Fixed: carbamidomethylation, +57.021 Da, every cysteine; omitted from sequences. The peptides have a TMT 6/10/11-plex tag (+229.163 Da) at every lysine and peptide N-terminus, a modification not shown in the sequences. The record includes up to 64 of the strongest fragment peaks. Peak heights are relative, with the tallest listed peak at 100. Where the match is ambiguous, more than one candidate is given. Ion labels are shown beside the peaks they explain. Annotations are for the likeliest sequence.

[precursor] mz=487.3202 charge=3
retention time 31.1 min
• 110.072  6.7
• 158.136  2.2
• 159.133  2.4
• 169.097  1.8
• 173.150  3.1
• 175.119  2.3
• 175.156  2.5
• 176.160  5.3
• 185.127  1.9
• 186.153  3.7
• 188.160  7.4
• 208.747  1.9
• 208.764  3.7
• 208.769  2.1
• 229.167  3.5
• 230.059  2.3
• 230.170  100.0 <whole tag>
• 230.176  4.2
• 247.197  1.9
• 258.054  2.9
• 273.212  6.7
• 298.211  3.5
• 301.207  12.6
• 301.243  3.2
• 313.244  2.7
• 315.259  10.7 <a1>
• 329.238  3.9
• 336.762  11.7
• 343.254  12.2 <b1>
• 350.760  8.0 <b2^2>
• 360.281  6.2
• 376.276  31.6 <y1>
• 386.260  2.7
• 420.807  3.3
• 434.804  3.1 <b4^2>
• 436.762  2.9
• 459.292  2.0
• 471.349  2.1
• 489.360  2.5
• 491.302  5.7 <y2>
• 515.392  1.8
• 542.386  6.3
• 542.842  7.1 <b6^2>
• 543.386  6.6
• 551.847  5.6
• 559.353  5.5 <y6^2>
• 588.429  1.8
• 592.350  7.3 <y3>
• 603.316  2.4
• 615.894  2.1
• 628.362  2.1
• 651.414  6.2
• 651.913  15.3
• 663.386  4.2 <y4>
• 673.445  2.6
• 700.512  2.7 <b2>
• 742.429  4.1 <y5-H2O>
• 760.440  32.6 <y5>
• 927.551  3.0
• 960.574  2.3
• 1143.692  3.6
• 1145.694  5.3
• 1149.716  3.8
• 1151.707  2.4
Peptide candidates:
1) LKPATDK | secure, 99%
Molecular formula: C58[13C]12H121N12[15N]3O17; Precursor mass error: +0.6 ppm; Cleavages seen: 6 of 6; Source protein: Calpastatin (CAST, P20810); Position in protein: 341-347; Protein's organism: Homo sapiens

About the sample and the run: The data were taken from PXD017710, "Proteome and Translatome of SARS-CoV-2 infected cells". Sampled organism(s): Homo sapiens. Conditions of this sample: run type: fraction series; material: cells; fraction: 7. Proteins were digested with trypsin. Mass spectrometer: Q Exactive HF. Fragmentation method: HCD.